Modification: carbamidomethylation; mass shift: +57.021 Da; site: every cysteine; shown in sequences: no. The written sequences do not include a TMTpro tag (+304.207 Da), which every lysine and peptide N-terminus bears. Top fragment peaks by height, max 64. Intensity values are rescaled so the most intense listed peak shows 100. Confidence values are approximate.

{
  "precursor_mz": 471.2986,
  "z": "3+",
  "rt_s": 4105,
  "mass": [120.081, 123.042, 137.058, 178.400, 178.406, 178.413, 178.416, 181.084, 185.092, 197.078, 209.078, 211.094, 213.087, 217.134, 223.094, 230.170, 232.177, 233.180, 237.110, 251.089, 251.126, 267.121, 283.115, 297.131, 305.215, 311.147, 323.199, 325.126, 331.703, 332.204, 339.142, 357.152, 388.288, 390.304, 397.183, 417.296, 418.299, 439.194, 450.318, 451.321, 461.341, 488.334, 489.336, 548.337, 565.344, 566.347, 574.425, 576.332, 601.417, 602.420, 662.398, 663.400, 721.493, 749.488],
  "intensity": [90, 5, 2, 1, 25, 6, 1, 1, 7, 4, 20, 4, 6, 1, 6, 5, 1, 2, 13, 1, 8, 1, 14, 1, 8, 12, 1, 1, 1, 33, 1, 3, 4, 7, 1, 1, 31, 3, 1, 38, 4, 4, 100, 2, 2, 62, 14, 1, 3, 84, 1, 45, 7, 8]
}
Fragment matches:
y1 +K	451.321
y2 +D	566.347
y3 +P	663.400
y3^2	332.204
b1 +L	418.299
b2 +A	489.336
b3 +L	602.420
b4 +F	749.488
y2-H2O	548.337
y3-H2O^2	323.199
a1	390.304
a2	461.341
a3	574.425
a4	721.493
internal-PD-CO	185.092
internal-PD	213.087
imm(F)	120.081
cleaved tag	305.215
Candidate peptides:
  LALFPDK	98%
Chemical formula: C55[13C]14H112N10[15N]4O16
Cleavages seen: 6 of 6
Source protein: Neuroblastoma suppressor of tumorigenicity 1 (NBL1, P41271)
Position in protein: 25-31
Order taken from the database: none

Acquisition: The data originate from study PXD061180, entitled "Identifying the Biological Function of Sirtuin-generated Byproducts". Sample species: Homo sapiens. Experimental condition: strain: HCT116; material: cell lysate; extract: soluble fraction after 48-58 °C heat gradient; multiplexed treatments: water control, O-acetyl-ADP-ribose, ADP-ribose, nicotinamide, NAD, AMP (1 mM each). Digest: trypsin. The measurements used Orbitrap Fusion Lumos as the mass spectrometer and HCD for fragmentation.